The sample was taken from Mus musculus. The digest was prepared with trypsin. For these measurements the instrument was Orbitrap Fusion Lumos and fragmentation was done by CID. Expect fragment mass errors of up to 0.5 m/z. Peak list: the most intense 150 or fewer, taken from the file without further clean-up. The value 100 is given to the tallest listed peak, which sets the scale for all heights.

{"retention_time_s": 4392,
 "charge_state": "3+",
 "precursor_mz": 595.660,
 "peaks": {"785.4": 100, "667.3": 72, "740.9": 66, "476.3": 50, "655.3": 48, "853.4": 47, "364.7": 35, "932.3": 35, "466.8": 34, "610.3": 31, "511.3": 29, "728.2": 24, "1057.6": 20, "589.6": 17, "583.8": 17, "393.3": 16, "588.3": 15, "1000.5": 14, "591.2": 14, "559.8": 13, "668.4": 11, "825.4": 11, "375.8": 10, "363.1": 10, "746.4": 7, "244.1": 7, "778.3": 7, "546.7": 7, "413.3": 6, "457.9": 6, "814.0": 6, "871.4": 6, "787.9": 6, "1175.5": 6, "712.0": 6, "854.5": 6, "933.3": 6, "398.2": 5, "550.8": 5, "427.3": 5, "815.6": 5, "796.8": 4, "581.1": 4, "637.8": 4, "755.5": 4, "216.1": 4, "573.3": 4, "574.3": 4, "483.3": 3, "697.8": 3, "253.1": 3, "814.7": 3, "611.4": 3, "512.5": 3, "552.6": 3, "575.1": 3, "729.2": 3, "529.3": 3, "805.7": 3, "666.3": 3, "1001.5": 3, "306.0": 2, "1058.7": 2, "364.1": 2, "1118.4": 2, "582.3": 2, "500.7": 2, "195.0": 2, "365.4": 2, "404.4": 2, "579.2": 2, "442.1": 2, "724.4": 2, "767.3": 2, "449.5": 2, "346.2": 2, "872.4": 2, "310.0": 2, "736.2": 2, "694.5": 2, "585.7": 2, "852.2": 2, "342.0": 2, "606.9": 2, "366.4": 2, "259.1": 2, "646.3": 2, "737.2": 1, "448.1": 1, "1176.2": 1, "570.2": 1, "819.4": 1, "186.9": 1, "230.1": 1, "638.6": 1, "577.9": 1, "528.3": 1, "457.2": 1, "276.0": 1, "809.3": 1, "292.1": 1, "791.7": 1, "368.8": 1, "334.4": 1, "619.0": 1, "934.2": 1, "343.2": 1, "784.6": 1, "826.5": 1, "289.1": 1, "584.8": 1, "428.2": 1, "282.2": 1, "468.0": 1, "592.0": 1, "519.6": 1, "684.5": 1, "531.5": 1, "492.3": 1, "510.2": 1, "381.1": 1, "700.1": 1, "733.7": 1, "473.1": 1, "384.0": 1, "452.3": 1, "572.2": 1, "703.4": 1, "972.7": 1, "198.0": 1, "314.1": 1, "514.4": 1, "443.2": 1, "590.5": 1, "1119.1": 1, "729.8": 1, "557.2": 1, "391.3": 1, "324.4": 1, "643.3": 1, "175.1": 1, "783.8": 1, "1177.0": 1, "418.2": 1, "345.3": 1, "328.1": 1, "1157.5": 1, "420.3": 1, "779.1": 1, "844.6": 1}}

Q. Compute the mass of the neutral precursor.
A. By the relation M = (m/z − 1.00728) × 3, M is 1783.958 Da.

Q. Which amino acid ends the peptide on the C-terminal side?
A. That is arginine (R).

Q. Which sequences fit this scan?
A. (tmt)-PALVGWFGHDLSTR
Assignment confidence: very high, 99%

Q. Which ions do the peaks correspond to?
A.
y3: 363.1
y3 isotope: 364.1
y6++: 364.7
y7++: 393.3
b2: 398.2
y8++: 466.8
y4: 476.3
a3: 483.3
b7++: 500.7
b3: 511.3
b3 isotope: 512.5
b8++: 529.3
y9++: 559.8
y5-H2O: 573.3
a4: 582.3
y10++: 588.3
p-H2O+++: 589.6
y5: 591.2
y5 isotope: 592.0
b4: 610.3
b4 isotope: 611.4
y11++: 637.8
b10++: 655.3
b5: 667.3
b5 isotope: 668.4
b11++: 712.0
y6: 728.2
y6 isotope: 729.2
b12++: 755.5
y7: 785.4
a6: 825.4
b6: 853.4
b6 isotope: 854.5
y8: 932.3
y8 isotope: 933.3
b7: 1000.5
b7 isotope: 1001.5
b8: 1057.6
b8 isotope: 1058.7
y9: 1118.4
y10: 1175.5